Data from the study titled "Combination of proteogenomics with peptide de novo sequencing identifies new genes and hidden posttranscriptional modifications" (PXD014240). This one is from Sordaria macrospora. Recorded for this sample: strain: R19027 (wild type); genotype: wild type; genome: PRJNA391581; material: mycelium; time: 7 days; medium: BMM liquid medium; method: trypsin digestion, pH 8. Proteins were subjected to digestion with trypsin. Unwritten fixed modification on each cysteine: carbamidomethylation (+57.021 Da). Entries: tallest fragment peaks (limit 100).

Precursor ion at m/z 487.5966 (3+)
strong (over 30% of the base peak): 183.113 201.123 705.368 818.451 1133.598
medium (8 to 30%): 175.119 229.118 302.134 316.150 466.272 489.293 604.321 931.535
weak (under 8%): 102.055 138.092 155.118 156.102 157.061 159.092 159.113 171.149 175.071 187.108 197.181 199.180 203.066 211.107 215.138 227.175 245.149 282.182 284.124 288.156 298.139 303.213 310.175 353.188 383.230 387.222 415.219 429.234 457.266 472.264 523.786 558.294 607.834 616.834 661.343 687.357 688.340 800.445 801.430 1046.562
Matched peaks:
mz,ion
175.119,y1
303.213,y2
489.293,y3
245.149,y3^2
604.321,y4
705.368,y5
353.188,y5^2
818.451,y6
931.535,y7
466.272,y7^2
1046.562,y8
523.786,y8^2
1133.598,y9
616.834,y10^2
229.118,b2
415.219,b4
472.264,y3-NH3
687.357,y5-H2O
688.340,y5-NH3
800.445,y6-H2O
801.430,y6-NH3
457.266,y7-H2O^2
558.294,y9-H2O^2
607.834,y10-H2O^2
211.107,b2-H2O
310.175,b3-H2O
102.055,a1
201.123,a2
387.222,a4
159.113,internal VS-CO
175.071,internal SD-CO
187.108,internal VS
199.180,internal LI-CO
203.066,internal SD
215.138,internal IT
227.175,internal LI
284.124,internal VSD-H2O
298.139,internal SDL-H2O
302.134,internal VSD
316.150,internal SDL
429.234,internal SDLI
159.092,immonium W
Suggested sequence: EVVSDLITDWKR
How sure: 99%
PTMs: none | Error: +0.6 ppm | Share of listed intensity explained: 90% | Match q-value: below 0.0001 | Protein's organism: Sordaria macrospora | Neutral mass: 1459.768 Da | Residues whose order the peaks leave open: E1-V2